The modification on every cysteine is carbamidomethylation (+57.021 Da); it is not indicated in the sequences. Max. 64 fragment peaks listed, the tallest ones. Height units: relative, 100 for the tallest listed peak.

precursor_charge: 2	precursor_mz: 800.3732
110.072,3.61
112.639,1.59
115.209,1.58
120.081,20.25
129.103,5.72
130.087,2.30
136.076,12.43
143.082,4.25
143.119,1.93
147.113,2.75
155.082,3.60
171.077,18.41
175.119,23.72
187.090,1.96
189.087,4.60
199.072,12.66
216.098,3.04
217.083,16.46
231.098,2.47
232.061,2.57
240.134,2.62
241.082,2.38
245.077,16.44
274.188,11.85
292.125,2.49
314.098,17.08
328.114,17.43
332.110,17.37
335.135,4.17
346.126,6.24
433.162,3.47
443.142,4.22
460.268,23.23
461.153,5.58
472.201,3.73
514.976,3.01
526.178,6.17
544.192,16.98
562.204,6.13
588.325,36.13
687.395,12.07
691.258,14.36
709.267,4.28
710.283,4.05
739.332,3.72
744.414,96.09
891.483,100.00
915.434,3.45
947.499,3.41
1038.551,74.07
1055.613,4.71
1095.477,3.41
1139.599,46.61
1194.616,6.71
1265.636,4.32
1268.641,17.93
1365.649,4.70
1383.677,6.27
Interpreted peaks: immonium F 120.081; y1 175.119; a2 189.087; b2-H2O 199.072; b2 217.083; ET internal 231.098; DE internal 245.077; y2 274.188; b3-H2O 314.098; TDE-H2O internal 328.114; b3 332.110; TDE internal 346.126; b4-H2O 443.142; y3 460.268; b4 461.153; b5-H2O 544.192; b5 562.204; y4 588.325; y5 687.395; b6-H2O 691.258; b6 709.267; y6 744.414; y7 891.483; y8 1038.551; y9 1139.599; y10 1268.641; y11-H2O 1365.649; y11 1383.677
Plausible peptides:
#1 N[Deamidated]TDETFFGVQWVR (0.99)
PTMs: deamidation on N1 | Calculated monoisotopic mass: 1598.7365 Da | Share of listed intensity explained: 83%

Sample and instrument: Taxonomy: Homo sapiens. The peptides result from digestion with trypsin. Fragmentation technique: HCD.